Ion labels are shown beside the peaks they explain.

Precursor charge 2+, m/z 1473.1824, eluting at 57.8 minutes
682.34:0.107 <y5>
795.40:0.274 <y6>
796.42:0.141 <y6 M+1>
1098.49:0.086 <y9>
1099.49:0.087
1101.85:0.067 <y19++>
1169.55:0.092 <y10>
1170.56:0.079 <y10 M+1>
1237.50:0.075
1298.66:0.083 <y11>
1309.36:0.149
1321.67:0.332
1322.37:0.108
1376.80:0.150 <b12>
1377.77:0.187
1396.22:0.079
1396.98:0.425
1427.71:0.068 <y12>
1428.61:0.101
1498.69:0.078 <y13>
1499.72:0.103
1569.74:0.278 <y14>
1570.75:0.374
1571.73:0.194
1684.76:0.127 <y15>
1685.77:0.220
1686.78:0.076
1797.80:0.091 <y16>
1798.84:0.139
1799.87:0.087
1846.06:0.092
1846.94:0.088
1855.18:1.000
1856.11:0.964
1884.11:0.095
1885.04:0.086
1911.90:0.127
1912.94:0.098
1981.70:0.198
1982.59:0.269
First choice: TIDVEADKYLLDAAEEAGMDLPYSC[Carbamidomethyl]R, highly likely
PTMs: carbamidomethylation on C25; Chemical formula: C126H197N31O46S2; Theoretical neutral mass: 2944.3470 Da; Matched intensity: 23%; Bond coverage: 11 of 25; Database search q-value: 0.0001; Stretches of unproven order: T1-D7, K8-L10, G18-D20, P22-R26

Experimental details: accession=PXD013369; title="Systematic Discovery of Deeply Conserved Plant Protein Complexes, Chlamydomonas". The origin of the sample is Chlamydomonas reinhardtii. Sample details: run type: fraction series; material: whole cells; fraction: 50. For digestion, trypsin was used. The technique used to fragment the peptides was CID. MS2 resolution: low (0.5 m/z tolerance).